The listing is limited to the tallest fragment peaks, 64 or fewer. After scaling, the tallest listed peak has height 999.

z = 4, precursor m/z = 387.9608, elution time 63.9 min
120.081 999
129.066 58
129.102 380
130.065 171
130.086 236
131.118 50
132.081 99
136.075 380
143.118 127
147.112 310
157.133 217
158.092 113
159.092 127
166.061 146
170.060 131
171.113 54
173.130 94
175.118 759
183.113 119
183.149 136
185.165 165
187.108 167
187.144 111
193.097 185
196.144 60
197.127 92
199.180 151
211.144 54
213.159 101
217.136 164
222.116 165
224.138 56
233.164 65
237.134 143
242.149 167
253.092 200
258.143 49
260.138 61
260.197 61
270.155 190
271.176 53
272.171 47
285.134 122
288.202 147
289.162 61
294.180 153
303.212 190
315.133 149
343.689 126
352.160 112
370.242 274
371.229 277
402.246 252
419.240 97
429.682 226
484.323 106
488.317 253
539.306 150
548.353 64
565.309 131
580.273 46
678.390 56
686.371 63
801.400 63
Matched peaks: 120.08 (Imm-F) | 175.12 (y1) | 402.25 (y3) | 157.13 (a2) | 270.16 (y4^2) | 539.31 (y4) | 343.69 (y5^2) | 158.09 (y1-17) | 352.16 (VHD internal) | 686.37 (y5) | 801.40 (y6) | 289.16 (y2)
Putative IDs:
1. ALVHDVLDFHLNR, 0.99
Modified residues: none
Formula: C70H109N21O19
Calculated monoisotopic mass: 1547.8209 Da
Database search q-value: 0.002
Protein match: Sec1 family domain-containing protein 1 (Scfd1, Q8BRF7)
Residues: 276-288
Organism: Mus musculus
Precursor neutral mass: 1547.814 Da
Termini: one end was not made by the enzyme
Order taken from the database: A1-L7

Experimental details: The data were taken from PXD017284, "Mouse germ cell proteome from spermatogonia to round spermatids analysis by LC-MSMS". Sample origin: Mus musculus. Lysis in urea/thiourea/SDS buffer, DTT reduction, IAM alkylation, trypsin digestion; high-pH reversed-phase fractionation into five fractions; Ultimate 3000 nanoLC with Q Exactive HF data-dependent MS/MS. The digest was prepared with trypsin. Instrument = Q Exactive HF; fragmentation = HCD.